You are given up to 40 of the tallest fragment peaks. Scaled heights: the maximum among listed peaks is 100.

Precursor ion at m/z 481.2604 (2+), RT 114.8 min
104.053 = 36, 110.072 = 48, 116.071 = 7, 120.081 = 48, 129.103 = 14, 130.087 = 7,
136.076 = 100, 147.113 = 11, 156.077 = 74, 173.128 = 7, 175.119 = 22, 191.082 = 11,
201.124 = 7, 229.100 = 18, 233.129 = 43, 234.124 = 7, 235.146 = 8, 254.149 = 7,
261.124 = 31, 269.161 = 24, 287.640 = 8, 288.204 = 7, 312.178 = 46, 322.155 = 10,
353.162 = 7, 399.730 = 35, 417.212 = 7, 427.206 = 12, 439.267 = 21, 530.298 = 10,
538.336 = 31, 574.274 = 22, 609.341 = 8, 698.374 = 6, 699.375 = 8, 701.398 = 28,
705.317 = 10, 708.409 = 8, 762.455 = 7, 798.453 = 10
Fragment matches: y1 (156.077), y2 (269.161), y4 (439.267), y5 (538.336), y6 (701.398), y7 (798.453), y7++ (399.730), b2 (261.124), a2 (233.129), int(PYVG) (417.212), int(PYVGI) (530.298), imm(H) (110.072), imm(Y) (136.076)
Proposed peptide: YPYVGILH
Reliability: confident, 99%
Modified residues: none
Theoretical neutral mass: 960.5069 Da
Error: -0.7 ppm
Matched intensity: 56%
Order not shown by the fragments: G5-I6

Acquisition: Digest: trypsin. Instrument and fragmentation method: Q Exactive, HCD.